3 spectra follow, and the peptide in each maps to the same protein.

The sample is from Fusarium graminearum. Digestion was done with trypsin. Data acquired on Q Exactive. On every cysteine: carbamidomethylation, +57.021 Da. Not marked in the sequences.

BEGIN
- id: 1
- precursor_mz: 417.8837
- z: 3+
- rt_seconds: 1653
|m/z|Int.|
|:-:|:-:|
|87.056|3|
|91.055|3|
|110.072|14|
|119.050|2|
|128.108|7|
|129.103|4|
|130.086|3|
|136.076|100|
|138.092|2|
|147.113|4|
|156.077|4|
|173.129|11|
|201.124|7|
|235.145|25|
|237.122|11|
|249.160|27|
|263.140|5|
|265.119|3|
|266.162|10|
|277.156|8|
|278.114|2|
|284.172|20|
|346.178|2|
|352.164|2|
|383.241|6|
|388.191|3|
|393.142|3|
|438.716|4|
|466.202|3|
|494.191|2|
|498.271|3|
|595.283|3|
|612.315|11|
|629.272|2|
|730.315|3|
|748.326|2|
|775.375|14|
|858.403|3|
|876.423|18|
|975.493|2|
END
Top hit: LYVTYNDVHK - high
Interpreted peaks: 136.08 = imm Y | 249.16 = a2 | 235.15 = int(YV-28) | 284.17 = y2 | 876.42 = y7 | 110.07 = imm H | 775.38 = y6 | 173.13 = int(VT-28) | 612.32 = y5 | 266.16 = y2-18 | 277.16 = b2 | 201.12 = int(VT) | 383.24 = y3 | 263.14 = int(YV) | 438.72 = y7^2 | 147.11 = y1 | 129.10 = y1-18 | 130.09 = y1-17 | 498.27 = y4 | 265.12 = int(TY) | 87.06 = imm N | 595.28 = y5-17 | 388.19 = y6^2 | 393.14 = int(YND) | 494.19 = int(TYND) | 975.49 = y8 | 278.11 = int(YN) | 352.16 = int(DVH)

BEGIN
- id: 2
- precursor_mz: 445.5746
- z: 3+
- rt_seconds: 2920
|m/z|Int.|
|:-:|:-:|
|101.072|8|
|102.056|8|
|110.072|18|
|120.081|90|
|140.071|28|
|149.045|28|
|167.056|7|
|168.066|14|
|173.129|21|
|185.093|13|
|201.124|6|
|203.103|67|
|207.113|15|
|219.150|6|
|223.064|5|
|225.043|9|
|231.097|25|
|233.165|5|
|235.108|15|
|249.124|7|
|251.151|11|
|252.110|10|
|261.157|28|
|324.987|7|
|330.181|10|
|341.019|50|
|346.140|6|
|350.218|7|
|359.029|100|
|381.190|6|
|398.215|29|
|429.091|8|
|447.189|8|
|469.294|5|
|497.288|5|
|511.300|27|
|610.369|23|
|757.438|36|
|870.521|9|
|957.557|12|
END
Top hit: TEFSIFVLHNK - high
Interpreted peaks: 120.08 = imm F | 203.10 = a2 | 757.44 = y6 | 398.22 = y3 | 261.16 = y2 | 511.30 = y4 | 231.10 = b2 | 610.37 = y5 | 173.13 = int(SI-28) | 110.07 = imm H | 207.11 = int(FS-28) | 235.11 = int(FS) | 957.56 = y8 | 251.15 = int(LH) | 252.11 = int(HN) | 870.52 = y7 | 102.06 = imm E | 447.19 = b4-18 | 350.22 = int(VLH) | 381.19 = y3-17 | 201.12 = int(SI) | 497.29 = int(FVLH)

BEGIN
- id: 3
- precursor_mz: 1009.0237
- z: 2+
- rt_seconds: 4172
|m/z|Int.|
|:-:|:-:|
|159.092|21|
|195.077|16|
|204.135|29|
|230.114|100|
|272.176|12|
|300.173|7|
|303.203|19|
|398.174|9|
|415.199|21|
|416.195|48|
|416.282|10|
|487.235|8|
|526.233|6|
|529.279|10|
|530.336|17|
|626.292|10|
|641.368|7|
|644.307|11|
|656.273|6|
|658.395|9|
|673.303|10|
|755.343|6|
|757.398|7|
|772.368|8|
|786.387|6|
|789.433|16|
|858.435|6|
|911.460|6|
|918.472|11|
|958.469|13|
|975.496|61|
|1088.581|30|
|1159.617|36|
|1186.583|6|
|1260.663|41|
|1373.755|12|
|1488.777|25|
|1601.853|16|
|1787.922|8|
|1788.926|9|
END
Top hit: TQWLDLTALGEMQNLVGK - high
Interpreted peaks: 230.11 = b2 | 975.50 = y9 | 416.20 = b3 | 1260.66 = y12 | 1159.62 = y11 | 1088.58 = y10 | 204.14 = y2 | 1488.78 = y14 | 415.20 = int(WLD) | 159.09 = imm W | 303.20 = y3 | 530.34 = y5 | 1601.85 = y15 | 789.43 = y7 | 958.47 = y9-17 | 1373.76 = y13 | 272.18 = int(WL-28) | 644.31 = b5 | 918.47 = y8 | 416.28 = y4 | 529.28 = b4 | 626.29 = b5-18 | 1788.93 = y16 M+1 | 658.40 = y6 | 1787.92 = y16 | 487.24 = int(MQNL) | 757.40 = b6 | 300.17 = int(WL) | 641.37 = y6-17 | 911.46 = b8-18 | 858.44 = b7

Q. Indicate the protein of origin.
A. Uncharacterized protein (FUG_LOCUS114612, A0A2H3FQQ5, Gibberella zeae).

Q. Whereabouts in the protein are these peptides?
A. LYVTYNDVHK (5-14), TQWLDLTALGEMQNLVGK (86-103), TEFSIFVLHNK (143-153).

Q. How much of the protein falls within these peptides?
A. 19% of the protein: 39 of 204 residues.